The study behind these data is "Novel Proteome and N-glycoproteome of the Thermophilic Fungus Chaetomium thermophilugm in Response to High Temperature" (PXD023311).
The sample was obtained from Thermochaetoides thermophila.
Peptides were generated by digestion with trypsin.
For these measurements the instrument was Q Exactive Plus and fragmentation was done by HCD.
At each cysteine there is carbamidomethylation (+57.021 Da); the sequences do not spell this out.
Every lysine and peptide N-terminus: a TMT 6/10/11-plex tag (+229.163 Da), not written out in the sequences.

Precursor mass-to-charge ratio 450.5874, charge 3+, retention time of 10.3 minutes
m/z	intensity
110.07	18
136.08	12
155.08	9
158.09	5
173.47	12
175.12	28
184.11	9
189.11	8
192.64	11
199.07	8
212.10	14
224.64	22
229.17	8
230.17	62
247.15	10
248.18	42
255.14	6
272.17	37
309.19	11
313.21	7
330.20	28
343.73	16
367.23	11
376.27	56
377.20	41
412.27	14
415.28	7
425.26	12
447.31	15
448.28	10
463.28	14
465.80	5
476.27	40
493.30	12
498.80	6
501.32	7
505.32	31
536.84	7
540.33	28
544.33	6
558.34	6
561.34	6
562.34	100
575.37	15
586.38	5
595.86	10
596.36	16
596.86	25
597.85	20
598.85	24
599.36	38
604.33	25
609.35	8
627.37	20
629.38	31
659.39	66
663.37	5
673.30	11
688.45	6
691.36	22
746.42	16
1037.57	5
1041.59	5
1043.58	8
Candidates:
1. M[Oxidation]VQSPGEK (almost certain, 99%)
Mods: oxidation on M1
Calculated monoisotopic mass: 1348.7426 Da
Mass error: -1.7 ppm
Backbone bonds with an ion: 7 of 7
Protein: Inosine/uridine-preferring nucleoside hydrolase domain-containing protein (CTHT_0060110, G0SEY2)
Taxon: Chaetomium thermophilum
Order not shown by the fragments: none
Labelled peaks: y(3) = 562.34, y(4) = 659.39, tag ion = 230.17, y(1) = 376.27, b(1) = 377.20, b(2) = 476.27, y(2) = 505.32, y(4)++ = 330.20, b(3)-CH4SO = 540.33, b(3) = 604.33, b(4) = 691.36, b(4)-CH4SO = 627.37, y(5) = 746.42, b(2)-CH4SO = 412.27, a(2) = 448.28, y(3)-H2O = 544.33, a(4) = 663.37